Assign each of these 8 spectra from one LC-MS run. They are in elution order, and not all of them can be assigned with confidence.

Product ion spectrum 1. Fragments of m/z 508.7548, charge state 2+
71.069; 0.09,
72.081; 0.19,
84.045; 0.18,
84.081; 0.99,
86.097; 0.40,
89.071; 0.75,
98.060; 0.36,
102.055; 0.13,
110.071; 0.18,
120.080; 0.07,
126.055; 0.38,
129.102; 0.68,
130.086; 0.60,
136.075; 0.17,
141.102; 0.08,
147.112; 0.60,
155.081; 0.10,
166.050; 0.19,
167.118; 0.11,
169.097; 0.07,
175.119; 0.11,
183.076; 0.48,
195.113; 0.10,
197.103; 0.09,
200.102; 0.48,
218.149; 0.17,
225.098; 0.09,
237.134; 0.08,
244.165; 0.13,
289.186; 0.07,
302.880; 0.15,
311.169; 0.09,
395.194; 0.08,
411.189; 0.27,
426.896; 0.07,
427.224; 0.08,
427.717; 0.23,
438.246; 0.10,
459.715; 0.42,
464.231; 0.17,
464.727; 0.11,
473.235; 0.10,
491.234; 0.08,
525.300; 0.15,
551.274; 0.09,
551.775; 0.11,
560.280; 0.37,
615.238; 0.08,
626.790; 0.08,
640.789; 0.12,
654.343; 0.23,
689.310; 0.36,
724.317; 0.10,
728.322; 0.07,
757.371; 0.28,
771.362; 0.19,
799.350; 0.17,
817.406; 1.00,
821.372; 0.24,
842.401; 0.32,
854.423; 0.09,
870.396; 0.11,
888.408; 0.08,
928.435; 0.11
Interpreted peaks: {"147.112": "y1 +K", "218.149": "y2 +A", "289.186": "y3 +A", "654.343": "y6 +E[Cation:Na]TI", "817.406": "y7 +Y", "473.235": "y8++ +Q", "200.102": "b2 +AQ", "615.238": "b5 +YE[Cation:Na]T", "728.322": "b6 +I", "870.396": "b8 +AA", "129.102": "y1-H2O", "130.086": "y1-NH3", "928.435": "y8-NH3", "464.231": "y8-H2O++", "464.727": "y8-NH3++", "183.076": "b2-NH3", "842.401": "a8", "84.045": "Imm-Q-NH3", "84.081": "Imm-K-NH3", "86.097": "Imm-L/I", "136.075": "Imm-Y"}
Top hit: AQYETIAAK, carrying a sodium ion in place of a proton (+21.982 Da) at an undetermined site - probable, 90%
Protein match: Desmin (Des, P31001)
Protein's organism: Mus musculus

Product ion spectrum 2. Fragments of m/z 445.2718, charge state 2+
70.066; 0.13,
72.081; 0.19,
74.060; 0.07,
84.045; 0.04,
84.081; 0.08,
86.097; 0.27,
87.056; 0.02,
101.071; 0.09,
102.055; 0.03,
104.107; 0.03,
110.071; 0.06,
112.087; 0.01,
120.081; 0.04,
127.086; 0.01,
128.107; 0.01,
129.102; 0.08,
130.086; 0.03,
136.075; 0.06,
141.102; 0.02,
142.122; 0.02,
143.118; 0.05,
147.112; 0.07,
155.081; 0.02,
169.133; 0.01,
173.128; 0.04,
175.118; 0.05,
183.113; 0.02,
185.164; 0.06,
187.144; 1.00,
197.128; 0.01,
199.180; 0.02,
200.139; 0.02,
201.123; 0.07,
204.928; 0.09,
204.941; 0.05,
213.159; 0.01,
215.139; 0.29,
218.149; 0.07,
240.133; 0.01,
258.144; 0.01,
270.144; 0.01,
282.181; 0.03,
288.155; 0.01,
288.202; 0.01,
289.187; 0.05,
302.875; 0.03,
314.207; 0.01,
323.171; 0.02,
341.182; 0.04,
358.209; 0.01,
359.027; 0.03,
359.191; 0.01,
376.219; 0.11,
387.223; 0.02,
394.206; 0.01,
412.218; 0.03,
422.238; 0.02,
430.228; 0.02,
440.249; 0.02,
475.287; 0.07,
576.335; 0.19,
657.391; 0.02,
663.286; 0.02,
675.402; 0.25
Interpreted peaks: {"147.112": "y1 +K", "218.149": "y2 +A", "289.187": "y3 +A", "376.219": "y4 +S", "475.287": "y5 +V", "576.335": "y6 +T", "675.402": "y7 +V", "215.139": "b2 +TL", "314.207": "b3 +V", "129.102": "y1-H2O", "130.086": "y1-NH3", "200.139": "y2-H2O", "201.123": "y2-NH3", "358.209": "y4-H2O", "359.191": "y4-NH3", "657.391": "y7-H2O", "197.128": "b2-H2O", "74.060": "a1", "187.144": "a2", "185.164": "int(LV-CO)", "213.159": "int(LV)", "240.133": "int(VSA-H2O)", "258.144": "int(VSA)", "270.144": "int(TVS-H2O)", "288.155": "int(TVS)", "387.223": "int(VTVS)", "72.081": "Imm-V", "84.081": "Imm-K-NH3", "86.097": "Imm-L/I"}
Top hit: TLVTVSAAK - secure, 99%
Matched intensity: 72%
Order not shown by the fragments: T1-L2

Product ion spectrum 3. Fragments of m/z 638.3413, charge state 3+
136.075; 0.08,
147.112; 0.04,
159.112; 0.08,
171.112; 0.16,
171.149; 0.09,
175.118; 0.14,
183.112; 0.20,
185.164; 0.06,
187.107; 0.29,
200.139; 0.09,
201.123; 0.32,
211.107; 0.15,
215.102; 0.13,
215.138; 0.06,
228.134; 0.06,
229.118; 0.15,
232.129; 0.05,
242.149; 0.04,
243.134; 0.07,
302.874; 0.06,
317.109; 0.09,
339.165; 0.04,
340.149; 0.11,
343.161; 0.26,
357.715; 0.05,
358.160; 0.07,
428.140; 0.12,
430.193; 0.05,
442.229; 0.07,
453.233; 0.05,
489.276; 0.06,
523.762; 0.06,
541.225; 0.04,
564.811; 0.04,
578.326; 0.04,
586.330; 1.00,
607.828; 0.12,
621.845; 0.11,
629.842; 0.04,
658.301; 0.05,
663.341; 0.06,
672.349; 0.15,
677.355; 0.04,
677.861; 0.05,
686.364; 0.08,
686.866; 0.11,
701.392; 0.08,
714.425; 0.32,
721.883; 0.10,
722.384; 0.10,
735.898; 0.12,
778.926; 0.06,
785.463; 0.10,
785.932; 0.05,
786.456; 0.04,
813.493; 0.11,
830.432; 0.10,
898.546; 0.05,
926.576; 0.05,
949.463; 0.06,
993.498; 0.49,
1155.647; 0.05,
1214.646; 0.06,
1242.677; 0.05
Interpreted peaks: {"175.118": "y1 +R", "564.811": "y9++", "1242.677": "y10 +N", "621.845": "y10++", "672.349": "y11++ +T", "229.118": "b2 +Q[Deamidated]V", "358.160": "b3 +E", "211.107": "b2-H2O", "340.149": "b3-H2O", "201.123": "a2"}
Top hit: Q[Deamidated]VEVLTNQRARVDVER - favoured, 75% / something else - outside chance, 25%

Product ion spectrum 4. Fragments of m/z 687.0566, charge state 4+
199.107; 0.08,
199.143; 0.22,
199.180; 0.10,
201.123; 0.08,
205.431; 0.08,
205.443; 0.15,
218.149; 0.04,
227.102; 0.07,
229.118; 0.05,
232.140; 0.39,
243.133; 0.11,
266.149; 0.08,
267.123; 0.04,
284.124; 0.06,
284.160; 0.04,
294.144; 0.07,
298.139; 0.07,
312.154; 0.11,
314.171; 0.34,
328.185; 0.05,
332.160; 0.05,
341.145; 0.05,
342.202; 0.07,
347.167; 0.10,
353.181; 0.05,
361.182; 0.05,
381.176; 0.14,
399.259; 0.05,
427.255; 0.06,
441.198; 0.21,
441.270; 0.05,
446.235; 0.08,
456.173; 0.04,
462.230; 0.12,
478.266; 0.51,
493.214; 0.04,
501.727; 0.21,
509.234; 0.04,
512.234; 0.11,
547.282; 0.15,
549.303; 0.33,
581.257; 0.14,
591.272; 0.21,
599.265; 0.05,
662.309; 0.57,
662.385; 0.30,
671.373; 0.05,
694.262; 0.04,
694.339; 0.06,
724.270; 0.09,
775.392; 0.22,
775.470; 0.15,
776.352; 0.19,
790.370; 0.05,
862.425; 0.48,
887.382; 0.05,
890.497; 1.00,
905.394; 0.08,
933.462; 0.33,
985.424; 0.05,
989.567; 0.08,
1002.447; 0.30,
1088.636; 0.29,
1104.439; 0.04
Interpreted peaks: {"232.140": "y2 +GR", "347.167": "y3 +D", "446.235": "y4 +V", "547.282": "y5 +T", "662.309": "y6 +D", "776.352": "y7 +N", "905.394": "y8 +E", "1002.447": "y9 +P", "501.727": "y9++", "342.202": "b3 +LLD", "724.270": "b6 +SLE[Cation:Fe]", "1104.439": "b10", "887.382": "y8-H2O", "985.424": "y9-NH3", "493.214": "y9-NH3++", "199.180": "a2", "284.124": "int(PGE)", "341.145": "int(PEN)", "381.176": "int(PPGE)", "456.173": "int(PEND)"}
Top hit: LLDSLEPPGEPGPSTSIPENDTVDGR, carrying an iron(III) ion in place of three protons (+52.911 Da) at an undetermined site - uncertain, 40% / something else - uncertain, 60%

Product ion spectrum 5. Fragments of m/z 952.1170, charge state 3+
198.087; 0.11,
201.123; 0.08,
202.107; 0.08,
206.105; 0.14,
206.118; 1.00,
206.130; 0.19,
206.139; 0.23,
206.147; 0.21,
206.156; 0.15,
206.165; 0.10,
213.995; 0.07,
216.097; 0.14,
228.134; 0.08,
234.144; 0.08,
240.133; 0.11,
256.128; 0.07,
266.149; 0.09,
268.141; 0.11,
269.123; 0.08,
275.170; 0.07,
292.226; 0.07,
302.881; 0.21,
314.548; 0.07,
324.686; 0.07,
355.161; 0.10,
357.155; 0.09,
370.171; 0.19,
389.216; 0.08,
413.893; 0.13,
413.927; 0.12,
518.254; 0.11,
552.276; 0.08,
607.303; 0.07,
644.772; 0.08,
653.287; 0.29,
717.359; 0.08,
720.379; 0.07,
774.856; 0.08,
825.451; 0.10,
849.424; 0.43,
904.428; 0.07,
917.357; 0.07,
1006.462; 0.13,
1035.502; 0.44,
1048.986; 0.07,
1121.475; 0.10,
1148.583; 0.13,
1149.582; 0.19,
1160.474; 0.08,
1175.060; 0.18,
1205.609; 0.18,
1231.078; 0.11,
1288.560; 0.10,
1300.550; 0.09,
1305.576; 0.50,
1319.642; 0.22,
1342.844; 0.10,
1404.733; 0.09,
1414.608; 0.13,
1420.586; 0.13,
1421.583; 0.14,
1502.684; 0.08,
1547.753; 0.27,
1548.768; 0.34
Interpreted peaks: {"268.141": "b2 +Q[Ammonia-loss]R", "720.379": "b7", "849.424": "b8 +E", "1035.502": "b9 +W", "518.254": "b9++", "1148.583": "b10 +I", "1205.609": "b11 +G"}
Top hit: Q[Ammonia-loss]RPGQGLEWIGEINPNDGRSNYNEK - outside chance, 25% / QRPGQ[Ammonia-loss]GLEWIGEINPNDGRSNYNEK - outside chance, 15% / something else - uncertain, 60%
Localization is not certain.

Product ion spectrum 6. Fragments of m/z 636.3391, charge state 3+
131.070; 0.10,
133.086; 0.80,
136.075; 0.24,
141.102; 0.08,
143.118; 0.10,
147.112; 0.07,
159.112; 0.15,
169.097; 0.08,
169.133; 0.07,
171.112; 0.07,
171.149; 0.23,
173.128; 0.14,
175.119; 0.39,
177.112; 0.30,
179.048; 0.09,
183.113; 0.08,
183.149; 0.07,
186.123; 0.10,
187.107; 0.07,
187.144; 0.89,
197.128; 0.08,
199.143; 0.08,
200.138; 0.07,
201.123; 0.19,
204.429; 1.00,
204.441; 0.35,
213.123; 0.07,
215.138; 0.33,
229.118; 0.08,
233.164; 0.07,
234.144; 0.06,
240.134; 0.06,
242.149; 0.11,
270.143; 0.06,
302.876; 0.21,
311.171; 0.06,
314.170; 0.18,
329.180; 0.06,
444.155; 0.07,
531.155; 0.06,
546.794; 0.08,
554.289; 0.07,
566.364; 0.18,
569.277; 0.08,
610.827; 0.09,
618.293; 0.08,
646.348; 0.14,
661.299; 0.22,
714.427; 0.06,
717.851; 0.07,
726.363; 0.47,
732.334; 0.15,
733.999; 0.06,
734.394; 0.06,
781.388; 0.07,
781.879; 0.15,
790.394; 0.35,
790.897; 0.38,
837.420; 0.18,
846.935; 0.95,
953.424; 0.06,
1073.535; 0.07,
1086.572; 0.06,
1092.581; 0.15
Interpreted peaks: {"175.119": "y1 +R", "837.420": "y7", "554.289": "y9++ +NR", "610.827": "y10++ +L", "646.348": "y11++ +A", "726.363": "y12++ +C[Carbamidomethyl]", "790.394": "y13++ +Q", "846.935": "y14++ +L", "215.138": "b2 +TI", "717.851": "y12-NH3++", "781.388": "y13-H2O++", "781.879": "y13-NH3++", "197.128": "b2-H2O", "187.144": "a2", "790.897": "y13++ 13C"}
Top hit: TILQC[Carbamidomethyl]ALNRPAFFAER - probable, 90%
Matched intensity: 40%
Order not shown by the fragments: T1-I2, N8-R9, P10-E15

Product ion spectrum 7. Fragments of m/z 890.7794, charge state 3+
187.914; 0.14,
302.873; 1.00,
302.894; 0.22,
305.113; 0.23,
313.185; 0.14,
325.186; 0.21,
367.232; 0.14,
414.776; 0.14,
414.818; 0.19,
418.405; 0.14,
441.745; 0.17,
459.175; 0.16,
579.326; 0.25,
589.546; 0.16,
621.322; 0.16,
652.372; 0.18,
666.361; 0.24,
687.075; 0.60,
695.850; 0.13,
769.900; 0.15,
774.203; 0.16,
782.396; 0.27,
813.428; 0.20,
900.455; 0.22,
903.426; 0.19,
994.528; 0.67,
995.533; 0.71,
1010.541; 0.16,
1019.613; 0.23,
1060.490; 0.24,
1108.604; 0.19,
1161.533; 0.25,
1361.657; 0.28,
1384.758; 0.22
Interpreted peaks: {"579.326": "y5", "666.361": "y6 +S", "813.428": "y7 +F", "900.455": "y8 +S", "1060.490": "y9 +C[Carbamidomethyl]", "1161.533": "y10 +T", "1361.657": "y12 +SL", "782.396": "b8", "325.186": "int(GPGI)"}
Top hit: ESGPGILQPSQTLSLTC[Carbamidomethyl]SFSGFSLR isolated at M+1 - probable, 90%
Matched intensity: 25%
Protein match: Anti-human Fc gamma receptor III 3G8 gamma heavy chain variable region (Q811U5)
Protein's organism: Mus musculus
Order not shown by the fragments: E1-Q8, P9-L13, S14-L15, G21-R25

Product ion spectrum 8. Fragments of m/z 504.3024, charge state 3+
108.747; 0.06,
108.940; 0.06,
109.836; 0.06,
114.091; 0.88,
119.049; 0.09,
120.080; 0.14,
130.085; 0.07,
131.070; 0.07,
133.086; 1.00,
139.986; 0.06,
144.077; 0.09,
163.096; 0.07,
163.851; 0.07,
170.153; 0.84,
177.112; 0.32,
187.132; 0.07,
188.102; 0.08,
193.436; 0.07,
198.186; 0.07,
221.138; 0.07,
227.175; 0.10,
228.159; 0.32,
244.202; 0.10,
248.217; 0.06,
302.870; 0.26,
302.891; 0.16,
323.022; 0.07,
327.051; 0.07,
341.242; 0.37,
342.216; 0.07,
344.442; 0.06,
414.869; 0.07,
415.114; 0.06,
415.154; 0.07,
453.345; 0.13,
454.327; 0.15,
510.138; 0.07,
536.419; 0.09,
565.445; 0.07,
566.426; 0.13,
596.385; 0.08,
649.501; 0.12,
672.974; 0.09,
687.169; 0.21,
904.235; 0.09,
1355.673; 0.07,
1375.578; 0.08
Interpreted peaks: {"227.175": "b2 +LL", "453.345": "b4 +LL"}
Top hit: LLLLGAPGGLGDVASR isolated at M+2 - outside chance, 25% / something else - favoured, 75%

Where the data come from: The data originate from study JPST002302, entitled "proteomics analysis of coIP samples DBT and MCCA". The sample comes from Mus musculus. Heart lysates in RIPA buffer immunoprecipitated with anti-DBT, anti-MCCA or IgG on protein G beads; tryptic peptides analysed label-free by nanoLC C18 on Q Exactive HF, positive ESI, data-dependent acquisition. Digestion of the proteins employed trypsin. Dissociation method: HCD.